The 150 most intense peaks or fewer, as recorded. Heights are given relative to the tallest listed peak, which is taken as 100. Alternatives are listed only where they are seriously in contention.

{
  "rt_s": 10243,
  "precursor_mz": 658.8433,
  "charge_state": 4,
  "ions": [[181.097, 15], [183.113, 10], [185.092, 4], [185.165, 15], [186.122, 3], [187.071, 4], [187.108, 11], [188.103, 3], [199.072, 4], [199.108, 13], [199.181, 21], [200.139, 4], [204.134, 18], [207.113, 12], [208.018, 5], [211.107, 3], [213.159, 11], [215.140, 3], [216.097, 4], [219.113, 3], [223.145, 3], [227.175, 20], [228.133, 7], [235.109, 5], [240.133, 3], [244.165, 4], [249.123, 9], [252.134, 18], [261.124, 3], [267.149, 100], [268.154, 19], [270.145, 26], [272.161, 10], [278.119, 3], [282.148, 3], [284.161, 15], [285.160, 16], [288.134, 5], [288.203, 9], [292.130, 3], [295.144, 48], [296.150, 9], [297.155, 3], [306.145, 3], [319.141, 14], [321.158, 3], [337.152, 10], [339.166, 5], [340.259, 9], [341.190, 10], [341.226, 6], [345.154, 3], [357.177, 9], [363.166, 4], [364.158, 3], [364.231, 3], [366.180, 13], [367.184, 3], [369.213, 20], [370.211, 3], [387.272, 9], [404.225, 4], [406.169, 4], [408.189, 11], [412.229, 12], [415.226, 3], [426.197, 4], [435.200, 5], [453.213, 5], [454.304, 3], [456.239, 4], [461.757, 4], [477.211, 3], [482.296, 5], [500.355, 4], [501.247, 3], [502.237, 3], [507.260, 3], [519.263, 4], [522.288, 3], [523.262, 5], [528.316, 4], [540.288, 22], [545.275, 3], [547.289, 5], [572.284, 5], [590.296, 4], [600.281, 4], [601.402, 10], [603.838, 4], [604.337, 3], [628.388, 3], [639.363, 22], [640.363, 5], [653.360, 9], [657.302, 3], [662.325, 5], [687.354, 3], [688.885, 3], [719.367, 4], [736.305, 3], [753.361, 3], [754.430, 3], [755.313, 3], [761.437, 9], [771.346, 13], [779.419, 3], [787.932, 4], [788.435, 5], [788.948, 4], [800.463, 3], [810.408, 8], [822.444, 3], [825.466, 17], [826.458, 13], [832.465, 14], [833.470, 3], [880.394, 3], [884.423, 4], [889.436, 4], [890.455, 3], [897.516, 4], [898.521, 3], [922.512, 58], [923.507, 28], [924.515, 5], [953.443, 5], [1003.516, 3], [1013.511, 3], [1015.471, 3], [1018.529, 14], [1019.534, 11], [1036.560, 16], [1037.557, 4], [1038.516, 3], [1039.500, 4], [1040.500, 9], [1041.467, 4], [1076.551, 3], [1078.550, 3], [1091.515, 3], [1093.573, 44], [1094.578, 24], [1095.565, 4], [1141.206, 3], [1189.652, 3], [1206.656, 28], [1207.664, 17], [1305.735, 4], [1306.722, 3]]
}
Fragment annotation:
181.097 → int(PT-H2O)
185.092 → int(SP)
185.165 → int(VL-CO)
186.122 → y2-H2O
187.108 → y2-NH3
199.108 → int(PT)
200.139 → int(NL-CO)
204.134 → y2
207.113 → int(SF-CO)
213.159 → int(VL)
219.113 → int(FA)
228.133 → int(NL)
235.109 → int(SF)
252.134 → int(PTA-H2O)
267.149 → a2
268.154 → a2 M+1
270.145 → int(PTA)
272.161 → int(TAV)
284.161 → int(PK[Carboxymethyl])
288.134 → int(FAS-H2O)
292.130 → int(SFG)
295.144 → b2
296.150 → b2 M+1
297.155 → b2 M+2
306.145 → int(FAS)
319.141 → int(FGN)
341.190 → y3
357.177 → int(SPTA)
363.166 → int(ASFG)
366.180 → b3
367.184 → b3 M+1
369.213 → int(PTAV)
406.169 → int(SFGN)
412.229 → y4
435.200 → b4-H2O
453.213 → b4
461.757 → y8²⁺
482.296 → int(PTAVL)
523.262 → y5-NH3
540.288 → y5
547.289 → y10²⁺
572.284 → a5
600.281 → b5
603.838 → y11²⁺
604.337 → y11²⁺ M+1
639.363 → y6
640.363 → y6 M+1
653.360 → y12²⁺
688.885 → y13²⁺
771.346 → b7
779.419 → y15-NH3²⁺
787.932 → y15²⁺
788.435 → y15²⁺ M+1
810.408 → b23³⁺
822.444 → y16-H2O²⁺
825.466 → y7
884.423 → b8
922.512 → y8
923.507 → y8 M+1
924.515 → y8 M+2
953.443 → b9-H2O
1036.560 → y9
1037.557 → y9 M+1
1038.516 → b20-NH3²⁺
1041.467 → b10-NH3
1076.551 → y10-NH3
1093.573 → y10
1094.578 → y10 M+1
1206.656 → y11
1207.664 → y11 M+1
1305.735 → y12
Leading candidate: FFASFGNLSSPTAVLGNPK[Carboxymethyl]VQAHGK
P(correct): 0.75
Neutral mass: 2631.344 Da

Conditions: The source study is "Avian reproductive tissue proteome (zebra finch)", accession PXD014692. The sample derives from Taeniopygia guttata. Sample details: run type: fraction series; extract: RIPA buffer protein extract, SDS-PAGE in-gel tryptic digest. Peptides were produced with trypsin as the protease. Instrument used: Q Exactive. Fragmentation used: HCD.